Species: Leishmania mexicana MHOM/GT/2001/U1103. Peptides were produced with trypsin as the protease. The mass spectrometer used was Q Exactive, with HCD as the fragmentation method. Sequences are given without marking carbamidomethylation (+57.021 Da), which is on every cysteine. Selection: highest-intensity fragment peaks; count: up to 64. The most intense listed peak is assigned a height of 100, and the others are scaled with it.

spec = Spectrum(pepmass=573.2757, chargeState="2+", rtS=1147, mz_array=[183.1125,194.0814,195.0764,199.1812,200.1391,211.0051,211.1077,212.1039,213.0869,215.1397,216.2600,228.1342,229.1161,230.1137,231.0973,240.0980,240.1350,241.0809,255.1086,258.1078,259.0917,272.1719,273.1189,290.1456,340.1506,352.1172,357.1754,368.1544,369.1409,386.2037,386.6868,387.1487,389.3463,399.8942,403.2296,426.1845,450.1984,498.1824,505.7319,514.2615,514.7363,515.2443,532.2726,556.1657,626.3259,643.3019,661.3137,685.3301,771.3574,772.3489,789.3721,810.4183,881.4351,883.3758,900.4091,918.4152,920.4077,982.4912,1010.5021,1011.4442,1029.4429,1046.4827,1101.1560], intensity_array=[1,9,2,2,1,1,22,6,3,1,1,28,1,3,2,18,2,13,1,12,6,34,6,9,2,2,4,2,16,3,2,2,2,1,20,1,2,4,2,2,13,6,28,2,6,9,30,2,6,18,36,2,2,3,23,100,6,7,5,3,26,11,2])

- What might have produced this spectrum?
  1. VQEQEELDR: 99%

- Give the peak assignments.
  y2 at 290.1456, y3 at 403.2296, y4 at 532.2726, y5 at 661.3137, y6 at 789.3721, y7 at 918.4152, y8 at 1046.4827, b2 at 228.1342, b3 at 357.1754, y2-NH3 at 273.1189, y3-NH3 at 386.2037, y4-H2O at 514.2615, y4-NH3 at 515.2443, y5-H2O at 643.3019, y6-H2O at 771.3574, y6-NH3 at 772.3489, y7-H2O at 900.4091, y8-NH3 at 1029.4429, y8-H2O 2+ at 514.7363, b2-NH3 at 211.1077, b3-NH3 at 340.1506, a2 at 200.1391, int(LD) at 229.1161, int(QE-CO) at 230.1137, int(EE-CO) at 231.0973, int(QE-H2O) at 240.0980, int(EE-H2O) at 241.0809, int(QE) at 258.1078, int(EE) at 259.0917, int(EQE-H2O) at 369.1409, int(EQE) at 387.1487

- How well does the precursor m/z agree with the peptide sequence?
  A theoretical m/z of 573.2753 puts the error at +0.7 ppm.